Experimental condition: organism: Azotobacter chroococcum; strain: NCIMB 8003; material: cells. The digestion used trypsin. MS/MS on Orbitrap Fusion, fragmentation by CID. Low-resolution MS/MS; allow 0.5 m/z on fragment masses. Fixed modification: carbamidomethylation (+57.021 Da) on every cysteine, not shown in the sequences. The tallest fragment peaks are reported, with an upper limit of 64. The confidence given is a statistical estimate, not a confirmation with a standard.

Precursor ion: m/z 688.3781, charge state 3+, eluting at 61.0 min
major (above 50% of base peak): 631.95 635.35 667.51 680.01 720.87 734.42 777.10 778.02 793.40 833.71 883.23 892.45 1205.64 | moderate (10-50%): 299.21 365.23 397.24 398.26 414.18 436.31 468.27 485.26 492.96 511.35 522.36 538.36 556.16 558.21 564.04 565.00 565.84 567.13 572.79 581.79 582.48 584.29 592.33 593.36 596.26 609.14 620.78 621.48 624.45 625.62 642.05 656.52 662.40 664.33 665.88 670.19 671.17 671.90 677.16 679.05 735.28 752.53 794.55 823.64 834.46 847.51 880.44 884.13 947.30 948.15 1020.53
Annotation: y7 734.42, y8 847.51, y9++ 492.96, y11++ 564.04, y12++ 592.33, y13++ 620.78, y14++ 656.52, y17++ 777.10, y18++ 833.71, y18+++ 556.16, y19++ 883.23, y20++ 947.30, y20+++ 631.95, b3 299.21, b5 511.35, b6 624.45, b8 752.53, b9 823.64, b10 880.44, b14++ 609.14, b15++ 665.88, y7 isotope 735.28
Interpretation: GIQVIIAGAGGAAHLPGMCAAK, near certain, 99%
Modifications: only the fixed ones
Molecular formula: C89H151N27O25S2
Calculated monoisotopic mass: 2062.0816 Da
Share of listed intensity explained: 37%
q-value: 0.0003
Neutral mass: 2062.112 Da
Order not shown by the fragments: G1-I2, A7-G8, P16-K22